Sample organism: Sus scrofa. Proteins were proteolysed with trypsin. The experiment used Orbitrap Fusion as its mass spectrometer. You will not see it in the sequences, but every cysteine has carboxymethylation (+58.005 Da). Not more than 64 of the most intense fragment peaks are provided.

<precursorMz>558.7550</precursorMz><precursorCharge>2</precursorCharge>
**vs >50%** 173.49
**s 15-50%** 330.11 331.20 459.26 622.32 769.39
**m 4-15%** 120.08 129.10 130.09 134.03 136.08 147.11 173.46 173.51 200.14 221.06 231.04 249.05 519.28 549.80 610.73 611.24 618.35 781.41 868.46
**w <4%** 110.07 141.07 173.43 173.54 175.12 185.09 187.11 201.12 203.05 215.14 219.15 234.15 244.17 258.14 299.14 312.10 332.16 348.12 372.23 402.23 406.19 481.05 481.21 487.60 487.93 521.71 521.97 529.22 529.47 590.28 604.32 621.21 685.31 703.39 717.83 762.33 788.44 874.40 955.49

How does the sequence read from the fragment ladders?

The precursor is at m/z 558.7550, its charge is 2+, and its neutral mass is 1115.495 Da.

y-ion series, C-terminus onward, starting at 19.018 (water plus a proton):
y1 147.11: +128.09 = K
y2 234.15: +87.04 = S
y3 331.20: +97.05 = P
y4 402.23: +71.03 = A
y5 459.26: +57.03 = G
y6 622.32: +163.06 = Y
y7 769.39: +147.07 = F
y8 868.46: +99.07 = V
y9 955.49: +87.03 = S
What is left from the last y ion to MH+: 161.01 = C(+58.01)

The b series goes from the N-terminus, and its starting value is a proton (1.007):
b2 249.05: +248.04 = tentatively C(+58.01) + S, order unknown
b3 348.12: +99.07 = V

The matched peptide reads CSVFYGAPSK and has a calculated mass of 1115.496 Da.

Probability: 0.99
Matched peaks: 769.39 = y_7, 331.20 = y_3, 622.32 = y_6, 459.26 = y_5, 330.11 = b_3-H2O, 231.04 = b_2-H2O, 136.08 = Imm-Y, 249.05 = b_2, 221.06 = a_2, 129.10 = y_1-H2O, 868.46 = y_8, 120.08 = Imm-F, 147.11 = y_1, 134.03 = a_1, 130.09 = y_1-NH3, 187.11 = internal SV, 348.12 = b_3, 402.23 = y_4, 234.15 = y_2, 955.49 = y_9, 185.09 = internal PS